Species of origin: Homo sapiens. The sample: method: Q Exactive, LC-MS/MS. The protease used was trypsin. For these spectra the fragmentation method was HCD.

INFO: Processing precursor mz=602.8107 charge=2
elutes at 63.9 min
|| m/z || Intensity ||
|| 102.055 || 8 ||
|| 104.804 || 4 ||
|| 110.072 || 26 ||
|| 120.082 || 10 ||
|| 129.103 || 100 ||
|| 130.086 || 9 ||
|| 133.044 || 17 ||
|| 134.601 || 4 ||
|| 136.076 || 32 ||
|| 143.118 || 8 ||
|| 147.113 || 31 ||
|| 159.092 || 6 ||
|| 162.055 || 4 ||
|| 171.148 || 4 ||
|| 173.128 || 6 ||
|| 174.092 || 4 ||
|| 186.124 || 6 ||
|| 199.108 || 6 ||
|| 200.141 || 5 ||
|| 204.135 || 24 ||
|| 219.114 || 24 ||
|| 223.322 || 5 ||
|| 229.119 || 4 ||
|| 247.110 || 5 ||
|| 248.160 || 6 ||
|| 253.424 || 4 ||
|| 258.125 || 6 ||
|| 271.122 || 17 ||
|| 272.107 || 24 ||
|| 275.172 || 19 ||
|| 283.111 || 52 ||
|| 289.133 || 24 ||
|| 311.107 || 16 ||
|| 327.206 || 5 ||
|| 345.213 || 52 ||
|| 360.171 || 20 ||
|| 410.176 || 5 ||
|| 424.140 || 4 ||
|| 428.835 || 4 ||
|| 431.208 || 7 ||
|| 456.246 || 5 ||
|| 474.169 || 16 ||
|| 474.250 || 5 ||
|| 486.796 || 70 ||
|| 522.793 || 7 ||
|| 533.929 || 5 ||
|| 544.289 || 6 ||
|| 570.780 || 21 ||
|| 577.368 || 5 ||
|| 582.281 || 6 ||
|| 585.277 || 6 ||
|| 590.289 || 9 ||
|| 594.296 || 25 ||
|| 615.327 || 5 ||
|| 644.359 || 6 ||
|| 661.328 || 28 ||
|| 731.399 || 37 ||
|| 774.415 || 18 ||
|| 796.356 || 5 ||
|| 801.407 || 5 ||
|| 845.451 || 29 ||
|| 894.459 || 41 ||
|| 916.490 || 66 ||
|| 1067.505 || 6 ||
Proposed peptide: C[Carbamidomethyl]KAAIAWEAGK (near certain)
Formula: C53H85N15O15S
Bonds covered: 10 of 10
From protein: All-trans-retinol dehydrogenase [NAD(+)] ADH4 (ADH4, P08319)
Taxon: Homo sapiens
Measured neutral mass: 1203.607 Da
Stretches of unproven order: none
Peak assignments:
y1-H2O 129.103
y9 916.490
y1 147.113
y8 845.451
y6 661.328
prec-NH3²⁺ 594.296
b2 289.133
b2-NH3 272.107
y2 204.135
b3 360.171
y3 275.172
y7 774.415
a1 133.044
b2-H2O 271.122
y5 590.289
y1-NH3 130.086
immonium E 102.055
y10²⁺ 522.793
b4 431.208
b5 544.289
immonium W 159.092
y2-H2O 186.124
b7 801.407
b6 615.327